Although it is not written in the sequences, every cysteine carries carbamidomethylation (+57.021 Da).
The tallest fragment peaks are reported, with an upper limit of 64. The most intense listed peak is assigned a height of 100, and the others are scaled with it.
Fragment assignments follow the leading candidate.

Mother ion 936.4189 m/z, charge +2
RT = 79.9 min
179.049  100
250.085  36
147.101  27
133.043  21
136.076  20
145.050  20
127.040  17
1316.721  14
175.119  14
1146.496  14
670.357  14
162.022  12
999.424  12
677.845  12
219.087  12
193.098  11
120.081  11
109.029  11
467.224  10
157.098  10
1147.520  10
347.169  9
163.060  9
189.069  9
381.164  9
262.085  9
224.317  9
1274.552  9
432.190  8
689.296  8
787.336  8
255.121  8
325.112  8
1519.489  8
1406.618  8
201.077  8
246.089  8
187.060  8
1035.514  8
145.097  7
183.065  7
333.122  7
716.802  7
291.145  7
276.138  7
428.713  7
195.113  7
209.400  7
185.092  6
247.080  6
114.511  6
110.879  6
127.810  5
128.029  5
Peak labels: 120.08 is F immonium | 136.08 is Y immonium | 157.10 is a2 | 175.12 is y1 | 185.09 is b2 | 467.22 is b6 | 787.34 is y14++ | 999.42 is y9 | 1146.50 is y10 | 1274.55 is y11
Proposed peptides:
- SPGGPAMQFSGTASEYER [good, 90%]
PTMs: none; Elemental formula: C79H118N22O29S; Explained intensity: 17%; Protein's organism: Chlamydomonas reinhardtii; Measured neutral mass: 1870.823 Da

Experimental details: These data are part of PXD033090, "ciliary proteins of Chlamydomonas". The sample was prepared from Chlamydomonas reinhardtii. Sample conditions: strain: 21gr (CC-1690, mt+); genotype: wild type; material: cilia. Proteins were subjected to digestion with trypsin. Mass spectrometer: Q Exactive HF. Fragmentation method: HCD.